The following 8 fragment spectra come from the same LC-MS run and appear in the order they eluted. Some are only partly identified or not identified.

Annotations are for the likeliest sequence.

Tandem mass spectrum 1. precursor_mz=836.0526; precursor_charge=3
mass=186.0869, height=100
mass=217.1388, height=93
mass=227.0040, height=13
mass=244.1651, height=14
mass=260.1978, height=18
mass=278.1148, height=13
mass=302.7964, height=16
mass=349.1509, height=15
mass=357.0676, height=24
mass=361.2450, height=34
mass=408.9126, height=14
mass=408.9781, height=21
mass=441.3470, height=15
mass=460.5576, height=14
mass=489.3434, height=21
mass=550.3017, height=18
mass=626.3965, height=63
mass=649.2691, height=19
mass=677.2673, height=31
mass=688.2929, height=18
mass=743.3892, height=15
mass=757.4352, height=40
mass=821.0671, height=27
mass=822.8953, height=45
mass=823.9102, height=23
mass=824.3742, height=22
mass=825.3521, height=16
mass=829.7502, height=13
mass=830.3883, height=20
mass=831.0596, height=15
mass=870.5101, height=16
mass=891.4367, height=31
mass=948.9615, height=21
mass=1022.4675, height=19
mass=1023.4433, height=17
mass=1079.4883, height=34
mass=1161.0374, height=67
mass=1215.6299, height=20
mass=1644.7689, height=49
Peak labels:
m/z 186.0869: b2
m/z 1161.0374: y19 2+
m/z 626.3965: y5
m/z 822.8953: y14 2+
m/z 757.4352: y6
m/z 1079.4883: y18 2+
m/z 361.2450: y3
m/z 891.4367: y15 2+
m/z 489.3434: y4
m/z 948.9615: y16 2+
m/z 830.3883: precursor-NH3 3+
m/z 1022.4675: y17 2+
m/z 260.1978: y2
m/z 550.3017: y9 2+
m/z 870.5101: y7
m/z 349.1509: b3
m/z 278.1148: int. YN
Best hit: GQYNFDHPDAFDNDLMHKTLK
Probability correct: 99%
Matched intensity: 53%
Backbone bonds with an ion: 13 of 20
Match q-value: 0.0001
Precursor neutral mass: 2505.136 Da

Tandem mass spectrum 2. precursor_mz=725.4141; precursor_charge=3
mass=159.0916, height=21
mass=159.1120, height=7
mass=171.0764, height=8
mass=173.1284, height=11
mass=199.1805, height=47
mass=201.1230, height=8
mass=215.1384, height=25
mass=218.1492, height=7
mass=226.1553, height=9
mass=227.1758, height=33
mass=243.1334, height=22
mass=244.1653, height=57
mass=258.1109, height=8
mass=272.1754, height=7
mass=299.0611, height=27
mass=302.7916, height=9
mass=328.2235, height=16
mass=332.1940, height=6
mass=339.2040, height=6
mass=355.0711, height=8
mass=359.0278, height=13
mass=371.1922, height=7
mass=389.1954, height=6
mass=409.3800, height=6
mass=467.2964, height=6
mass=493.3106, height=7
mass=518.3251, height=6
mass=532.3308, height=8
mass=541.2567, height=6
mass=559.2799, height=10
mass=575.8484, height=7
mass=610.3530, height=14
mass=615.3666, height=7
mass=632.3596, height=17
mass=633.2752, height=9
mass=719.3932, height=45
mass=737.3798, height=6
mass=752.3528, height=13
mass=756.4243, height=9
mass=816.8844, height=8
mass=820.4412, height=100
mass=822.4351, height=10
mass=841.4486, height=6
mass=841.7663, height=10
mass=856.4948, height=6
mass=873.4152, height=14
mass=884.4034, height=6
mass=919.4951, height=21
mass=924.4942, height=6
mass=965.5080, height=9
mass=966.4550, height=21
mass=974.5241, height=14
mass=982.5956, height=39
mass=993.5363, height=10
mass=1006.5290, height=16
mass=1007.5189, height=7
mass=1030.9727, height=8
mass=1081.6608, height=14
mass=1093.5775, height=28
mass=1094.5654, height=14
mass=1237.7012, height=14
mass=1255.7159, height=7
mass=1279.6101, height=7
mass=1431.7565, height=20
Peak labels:
m/z 820.4412: y8
m/z 244.1653: y2
m/z 199.1805: a2
m/z 719.3932: y7
m/z 982.5956: b10
m/z 227.1758: b2
m/z 1093.5775: y11
m/z 215.1384: int. LT
m/z 919.4951: y9
m/z 1431.7565: y15
m/z 632.3596: y6
m/z 328.2235: b3
m/z 1006.5290: y10
m/z 1081.6608: b11
m/z 1237.7012: b13-H2O
m/z 974.5241: y20 2+
m/z 173.1284: int. SL-CO
m/z 226.1553: y2-H2O
m/z 532.3308: b11-H2O 2+
m/z 201.1230: int. SL
m/z 615.3666: b6
m/z 575.8484: b12-H2O 2+
m/z 1255.7159: b13
m/z 339.2040: int. PAAV
Best hit: LLTSSLKPAAVSSVTSSTSLPK
Probability correct: 99%
Matched intensity: 59%
Backbone bonds with an ion: 12 of 21
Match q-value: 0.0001
Precursor neutral mass: 2173.220 Da

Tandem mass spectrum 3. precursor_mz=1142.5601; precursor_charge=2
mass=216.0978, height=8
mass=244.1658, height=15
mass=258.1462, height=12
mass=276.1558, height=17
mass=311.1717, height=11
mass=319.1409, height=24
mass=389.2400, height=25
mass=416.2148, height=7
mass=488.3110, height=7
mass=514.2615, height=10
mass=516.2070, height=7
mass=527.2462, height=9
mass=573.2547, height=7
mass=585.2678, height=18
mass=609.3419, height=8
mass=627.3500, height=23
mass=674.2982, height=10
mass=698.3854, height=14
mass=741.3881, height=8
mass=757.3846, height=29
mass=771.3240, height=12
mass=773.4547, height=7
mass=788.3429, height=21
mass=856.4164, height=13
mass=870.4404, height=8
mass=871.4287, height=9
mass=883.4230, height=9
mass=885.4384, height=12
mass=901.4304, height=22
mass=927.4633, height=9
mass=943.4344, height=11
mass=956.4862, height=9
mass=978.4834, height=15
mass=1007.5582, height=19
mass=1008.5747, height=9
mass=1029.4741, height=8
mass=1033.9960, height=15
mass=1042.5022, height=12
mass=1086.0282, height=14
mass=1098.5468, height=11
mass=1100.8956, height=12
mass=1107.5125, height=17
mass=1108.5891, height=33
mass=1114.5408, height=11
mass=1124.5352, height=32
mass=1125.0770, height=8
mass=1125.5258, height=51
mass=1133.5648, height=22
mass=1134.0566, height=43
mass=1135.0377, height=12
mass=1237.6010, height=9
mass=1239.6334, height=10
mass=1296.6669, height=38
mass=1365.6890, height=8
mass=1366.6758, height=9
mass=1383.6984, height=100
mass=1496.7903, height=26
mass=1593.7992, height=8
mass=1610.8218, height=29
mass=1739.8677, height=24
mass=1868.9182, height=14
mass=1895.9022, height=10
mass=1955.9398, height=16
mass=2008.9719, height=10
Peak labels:
m/z 1383.6984: y12
m/z 1134.0566: precursor-NH3 2+
m/z 1296.6669: y11
m/z 1108.5891: y9
m/z 1610.8218: y14
m/z 1496.7903: y13
m/z 389.2400: y3
m/z 1739.8677: y15
m/z 1133.5648: precursor-H2O 2+
m/z 901.4304: b8
m/z 788.3429: b7
m/z 1007.5582: y8
m/z 276.1558: y2
m/z 1955.9398: y17
m/z 1033.9960: y18-NH3 2+
m/z 978.4834: y17 2+
m/z 1868.9182: y16
m/z 1086.0282: y19 2+
m/z 258.1462: y2-H2O
m/z 1042.5022: y18 2+
m/z 771.3240: b7-NH3
m/z 311.1717: b3-H2O
m/z 1239.6334: y10
m/z 1895.9022: b17
m/z 2008.9719: b18
m/z 674.2982: b6
m/z 883.4230: b8-H2O
m/z 1366.6758: y12-NH3
m/z 527.2462: b5-H2O
m/z 216.0978: int. SQ
m/z 1593.7992: y14-NH3
m/z 870.4404: y15 2+
m/z 1365.6890: y12-H2O
m/z 773.4547: y6
m/z 416.2148: b4
m/z 488.3110: y4
Best hit: LSQSEENISGMTSFREVLEK
Probability correct: 99%
Matched intensity: 62%
Backbone bonds with an ion: 16 of 19
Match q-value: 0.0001
Precursor neutral mass: 2283.106 Da

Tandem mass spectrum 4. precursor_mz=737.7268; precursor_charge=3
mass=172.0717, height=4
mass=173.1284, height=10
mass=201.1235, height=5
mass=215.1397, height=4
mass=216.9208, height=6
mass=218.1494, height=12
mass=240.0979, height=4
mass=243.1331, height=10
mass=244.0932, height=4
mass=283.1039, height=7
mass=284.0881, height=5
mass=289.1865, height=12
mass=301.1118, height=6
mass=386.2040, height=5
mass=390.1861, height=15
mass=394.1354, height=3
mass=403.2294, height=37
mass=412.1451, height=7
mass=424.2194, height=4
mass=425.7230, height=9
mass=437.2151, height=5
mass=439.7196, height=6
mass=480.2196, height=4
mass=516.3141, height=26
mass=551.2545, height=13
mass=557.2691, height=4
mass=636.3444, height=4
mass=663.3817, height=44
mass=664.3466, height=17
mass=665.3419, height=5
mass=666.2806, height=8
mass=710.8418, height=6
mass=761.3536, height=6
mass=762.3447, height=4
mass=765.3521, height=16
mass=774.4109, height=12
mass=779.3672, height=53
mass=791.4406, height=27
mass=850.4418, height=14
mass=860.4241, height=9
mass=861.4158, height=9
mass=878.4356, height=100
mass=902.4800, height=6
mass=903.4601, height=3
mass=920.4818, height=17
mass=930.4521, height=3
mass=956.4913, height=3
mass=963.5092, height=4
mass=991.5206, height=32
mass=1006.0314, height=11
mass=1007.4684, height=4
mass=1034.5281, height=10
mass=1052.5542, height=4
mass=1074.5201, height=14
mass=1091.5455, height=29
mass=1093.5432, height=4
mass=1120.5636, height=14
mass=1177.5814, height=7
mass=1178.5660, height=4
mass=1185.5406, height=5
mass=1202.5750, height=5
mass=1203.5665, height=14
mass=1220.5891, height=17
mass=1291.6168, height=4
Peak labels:
m/z 1006.0314: y18 2+
m/z 173.1284: a2
m/z 710.8418: b13-NH3 2+
m/z 201.1235: b2
m/z 1052.5542: y9
m/z 956.4913: y17 2+
Best hit: TVVTVREGMSVYDSLDKALK
Probability correct: 60%
Competing matches: none of these (confidence 40%)
Precursor neutral mass: 2210.159 Da
Looks chimeric with: LGEHNIDVLEGNEQFINAAK, 3+, precursor 737.71. Ions: y2 218.1494, y3 289.1865, y4 403.2294, b4 437.2151, y5 516.3141, b5 551.2545, y6 663.3817, b7 779.3672, y7 791.4406, b8 878.4356, y8 920.4818, b9 991.5206, y9 1034.5281, y10 1091.5455, b10 1120.5636, b11 1177.5814, y11 1220.5891

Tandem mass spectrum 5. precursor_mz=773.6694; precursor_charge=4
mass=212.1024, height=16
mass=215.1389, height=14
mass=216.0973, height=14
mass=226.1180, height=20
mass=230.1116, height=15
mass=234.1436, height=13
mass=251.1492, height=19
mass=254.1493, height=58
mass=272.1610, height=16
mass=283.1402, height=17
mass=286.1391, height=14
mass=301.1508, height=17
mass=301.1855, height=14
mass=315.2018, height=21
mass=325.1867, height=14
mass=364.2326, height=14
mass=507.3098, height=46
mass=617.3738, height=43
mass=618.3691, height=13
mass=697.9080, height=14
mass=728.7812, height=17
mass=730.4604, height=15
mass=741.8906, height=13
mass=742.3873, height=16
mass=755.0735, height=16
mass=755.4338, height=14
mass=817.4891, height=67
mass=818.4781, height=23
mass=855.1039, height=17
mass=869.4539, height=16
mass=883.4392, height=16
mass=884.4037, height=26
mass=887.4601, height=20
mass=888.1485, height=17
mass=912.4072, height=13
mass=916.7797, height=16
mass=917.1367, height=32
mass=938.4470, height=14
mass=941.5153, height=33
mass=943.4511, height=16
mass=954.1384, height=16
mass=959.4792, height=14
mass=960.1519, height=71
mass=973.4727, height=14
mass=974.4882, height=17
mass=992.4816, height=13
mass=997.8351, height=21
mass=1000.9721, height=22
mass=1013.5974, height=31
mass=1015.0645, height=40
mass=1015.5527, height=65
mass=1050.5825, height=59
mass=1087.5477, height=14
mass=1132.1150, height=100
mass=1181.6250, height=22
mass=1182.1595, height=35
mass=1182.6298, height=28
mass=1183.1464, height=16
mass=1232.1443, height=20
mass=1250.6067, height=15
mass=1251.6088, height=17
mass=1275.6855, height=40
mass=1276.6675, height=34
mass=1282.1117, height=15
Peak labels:
m/z 1132.1150: y22 2+
m/z 817.4891: y8
m/z 1050.5825: y21 2+
m/z 254.1493: b3-H2O
m/z 507.3098: y10 2+
m/z 617.3738: y6
m/z 1015.0645: y20 2+
m/z 1275.6855: y25 2+
m/z 301.1508: int. SAAA
m/z 974.4882: b10-H2O
m/z 755.0735: y22 3+
m/z 272.1610: b3
m/z 212.1024: int. SAA-H2O
m/z 730.4604: y7
m/z 230.1116: int. SAA
m/z 216.0973: int. QS
m/z 325.1867: b4-H2O
m/z 215.1389: int. LT
Best hit: LSAAAQSTVYAFSARPLTGGEPVSLGSLRGK
Probability correct: 90%
Matched intensity: 39%
Backbone bonds with an ion: 9 of 30
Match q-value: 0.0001
Precursor neutral mass: 3090.648 Da

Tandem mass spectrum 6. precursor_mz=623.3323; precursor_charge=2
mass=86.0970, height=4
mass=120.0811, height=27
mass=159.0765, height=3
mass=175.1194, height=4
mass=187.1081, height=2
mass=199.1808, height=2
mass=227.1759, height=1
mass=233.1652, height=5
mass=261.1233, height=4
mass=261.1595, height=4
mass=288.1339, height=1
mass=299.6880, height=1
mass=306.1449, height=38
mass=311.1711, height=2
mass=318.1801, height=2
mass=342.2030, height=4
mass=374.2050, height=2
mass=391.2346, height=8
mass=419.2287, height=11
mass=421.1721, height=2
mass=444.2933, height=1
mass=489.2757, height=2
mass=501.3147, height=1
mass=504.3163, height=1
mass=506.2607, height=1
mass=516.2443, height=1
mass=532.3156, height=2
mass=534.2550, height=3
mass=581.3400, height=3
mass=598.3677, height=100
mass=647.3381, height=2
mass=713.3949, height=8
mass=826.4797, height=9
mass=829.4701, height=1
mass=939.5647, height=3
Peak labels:
m/z 86.0970: Imm-L/I
m/z 175.1194: y1
m/z 187.1081: a2
m/z 829.4701: y7
Best hit: DVTTNAVLAWR
Probability correct: 60%
Competing matches: none of these (confidence 40%)
Precursor neutral mass: 1244.650 Da

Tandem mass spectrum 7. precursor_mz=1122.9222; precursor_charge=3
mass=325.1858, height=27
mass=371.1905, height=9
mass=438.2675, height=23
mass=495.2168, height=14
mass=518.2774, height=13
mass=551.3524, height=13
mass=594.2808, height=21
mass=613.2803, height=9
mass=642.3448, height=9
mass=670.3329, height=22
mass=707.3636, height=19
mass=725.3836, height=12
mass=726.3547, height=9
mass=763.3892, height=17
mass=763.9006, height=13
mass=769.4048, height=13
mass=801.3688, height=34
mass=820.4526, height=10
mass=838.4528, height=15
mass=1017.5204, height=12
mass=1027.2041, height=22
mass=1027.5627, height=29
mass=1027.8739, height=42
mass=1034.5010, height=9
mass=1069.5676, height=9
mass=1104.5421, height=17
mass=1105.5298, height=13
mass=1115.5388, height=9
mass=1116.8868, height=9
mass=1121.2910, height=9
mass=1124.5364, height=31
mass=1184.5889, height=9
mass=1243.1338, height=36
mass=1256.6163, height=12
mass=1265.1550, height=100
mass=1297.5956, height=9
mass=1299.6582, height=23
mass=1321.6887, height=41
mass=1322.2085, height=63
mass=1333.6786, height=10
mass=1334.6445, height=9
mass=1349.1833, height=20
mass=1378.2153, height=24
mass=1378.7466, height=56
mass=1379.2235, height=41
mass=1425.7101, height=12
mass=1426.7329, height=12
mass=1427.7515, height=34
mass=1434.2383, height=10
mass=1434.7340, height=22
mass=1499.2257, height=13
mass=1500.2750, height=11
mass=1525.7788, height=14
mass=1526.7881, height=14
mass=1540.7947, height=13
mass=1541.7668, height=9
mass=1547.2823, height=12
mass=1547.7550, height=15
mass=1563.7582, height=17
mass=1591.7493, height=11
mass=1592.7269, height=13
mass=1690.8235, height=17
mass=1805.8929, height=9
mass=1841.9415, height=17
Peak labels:
m/z 1265.1550: y22 2+
m/z 1321.6887: y23 2+
m/z 1427.7515: y25 2+
m/z 325.1858: int. PQV
m/z 1378.2153: y24 2+
m/z 438.2675: int. PQVL
m/z 1027.2041: y27 3+
m/z 594.2808: b6-H2O
m/z 707.3636: b7-H2O
m/z 1690.8235: y15
m/z 1104.5421: y10
m/z 838.4528: b8
m/z 495.2168: b5-H2O
m/z 551.3524: int. PQVLL
m/z 518.2774: y4
m/z 1017.5204: y9
m/z 725.3836: b7
m/z 1256.6163: y22-NH3 2+
m/z 1591.7493: y14
m/z 1333.6786: y12
m/z 820.4526: b8-H2O
m/z 1116.8868: precursor-H2O 3+
m/z 613.2803: int. PEEEK
m/z 726.3547: int. PEEEKI
Best hit: ESAPQVLLPEEEKIIVEETKSNGQTVIEEK
Probability correct: 90%
Matched intensity: 40%
Backbone bonds with an ion: 11 of 29
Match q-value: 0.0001
Precursor neutral mass: 3365.745 Da

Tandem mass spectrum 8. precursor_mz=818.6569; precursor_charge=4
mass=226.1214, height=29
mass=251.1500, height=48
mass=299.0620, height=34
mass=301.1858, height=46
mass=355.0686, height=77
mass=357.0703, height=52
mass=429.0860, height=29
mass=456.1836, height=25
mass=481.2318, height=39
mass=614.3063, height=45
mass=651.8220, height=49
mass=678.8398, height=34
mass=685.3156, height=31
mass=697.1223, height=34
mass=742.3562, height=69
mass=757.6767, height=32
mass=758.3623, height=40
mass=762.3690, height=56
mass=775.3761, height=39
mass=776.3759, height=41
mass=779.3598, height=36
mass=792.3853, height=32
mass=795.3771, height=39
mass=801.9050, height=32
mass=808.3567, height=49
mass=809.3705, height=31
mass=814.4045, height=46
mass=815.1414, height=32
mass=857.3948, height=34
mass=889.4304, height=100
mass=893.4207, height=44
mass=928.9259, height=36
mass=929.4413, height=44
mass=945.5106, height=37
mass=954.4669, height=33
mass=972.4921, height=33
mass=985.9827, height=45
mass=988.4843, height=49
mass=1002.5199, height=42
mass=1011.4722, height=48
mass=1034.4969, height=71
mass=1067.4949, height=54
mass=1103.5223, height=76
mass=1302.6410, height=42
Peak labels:
m/z 889.4304: y7
m/z 1103.5223: y9
m/z 1034.4969: y27 3+
m/z 742.3562: y6
m/z 988.4843: y8
m/z 651.8220: y11 2+
m/z 814.4045: precursor-NH3 4+
m/z 614.3063: y5
m/z 893.4207: b16 2+
m/z 1002.5199: b9
m/z 1302.6410: y11
m/z 758.3623: b7-NH3
m/z 779.3598: b14 2+
m/z 928.9259: b17 2+
m/z 972.4921: y25 3+
m/z 792.3853: y14-H2O 2+
Best hit: AVADYVRNIHDTSDLDAIAKDVFQHSQSR
Probability correct: 90%
Matched intensity: 42%
Backbone bonds with an ion: 12 of 28
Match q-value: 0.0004
Precursor neutral mass: 3270.598 Da

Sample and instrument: Source organism: Mus musculus. Recorded for this sample: strain: NRAS-mutated mouse melanoma cells; material: cultured melanoma cells; medium: HAM F-12 with 10% fetal bovine serum; extract: anti-ARAF immunoprecipitation, on-bead tryptic digest. Peptides were produced with trypsin as the protease. Run on Q Exactive HF-X, fragmented with HCD.